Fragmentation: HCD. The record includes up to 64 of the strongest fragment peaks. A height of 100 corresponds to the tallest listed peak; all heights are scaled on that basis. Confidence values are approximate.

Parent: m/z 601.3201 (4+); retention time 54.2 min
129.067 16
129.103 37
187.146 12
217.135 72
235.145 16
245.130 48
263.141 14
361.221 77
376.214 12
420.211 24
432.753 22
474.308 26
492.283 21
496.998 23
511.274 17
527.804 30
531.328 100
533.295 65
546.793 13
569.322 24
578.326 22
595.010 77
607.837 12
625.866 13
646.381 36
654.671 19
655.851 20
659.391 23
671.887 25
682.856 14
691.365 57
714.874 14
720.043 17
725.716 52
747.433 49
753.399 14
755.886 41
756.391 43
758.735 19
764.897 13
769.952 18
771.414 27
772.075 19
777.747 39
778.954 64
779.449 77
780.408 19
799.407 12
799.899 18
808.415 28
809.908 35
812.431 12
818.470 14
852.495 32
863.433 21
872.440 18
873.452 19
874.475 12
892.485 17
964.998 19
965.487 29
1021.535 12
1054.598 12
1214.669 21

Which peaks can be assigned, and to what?
129.067 = b2, 361.221 = y3, 474.308 = y4, 511.274 = b10++, 531.328 = y5, 546.793 = b11++, 655.851 = y12++, 659.391 = y6, 682.856 = y13-NH3++, 691.365 = y13++, 725.716 = y20+++, 755.886 = y14++, 756.391 = y14++ 13C, 758.735 = y21+++, 764.897 = b15++, 777.747 = y22+++, 799.407 = b16-H2O++, 808.415 = b16++, 812.431 = y15++, 863.433 = b17-H2O++, 872.440 = b17++, 874.475 = y8, 892.485 = b9, 964.998 = b19++, 1021.535 = b10

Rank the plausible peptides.
AGVTLHEALEAADHLSQQGISVR
Conf.: 99%

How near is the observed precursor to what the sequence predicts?
We calculate m/z 601.3160, so the error is +6.8 ppm.

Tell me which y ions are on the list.
y3, y4, y5, y6, y8, y12, y13, y14, y15, y20, y21 and y22.